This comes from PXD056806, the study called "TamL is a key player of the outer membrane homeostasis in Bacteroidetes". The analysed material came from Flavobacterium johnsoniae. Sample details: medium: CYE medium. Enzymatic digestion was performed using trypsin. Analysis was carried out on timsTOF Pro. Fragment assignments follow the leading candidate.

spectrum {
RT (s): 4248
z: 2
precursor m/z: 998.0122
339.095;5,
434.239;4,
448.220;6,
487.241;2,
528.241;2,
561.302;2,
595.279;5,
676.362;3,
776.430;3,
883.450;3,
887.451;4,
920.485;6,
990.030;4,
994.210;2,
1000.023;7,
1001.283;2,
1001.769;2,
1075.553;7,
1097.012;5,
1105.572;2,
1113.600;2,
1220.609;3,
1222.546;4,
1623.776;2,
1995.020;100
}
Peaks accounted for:
676.362  y6
920.485  y8
1105.572  y10
1220.609  y11
448.220  b4
561.302  b5
1075.553  b10
1995.020  prec
Shortlist:
1. VSFNLTLDNAPFTEGNKK 90%
Modified residues: none; Chemical formula: C89H139N23O29; Monoisotopic mass: 1994.0109 Da; Bond coverage: 6 of 17; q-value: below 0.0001; Protein: Predicted Zn-dependent peptidase (SAMN05444388_101391, A0A1M5GG65); Protein positions: 60-77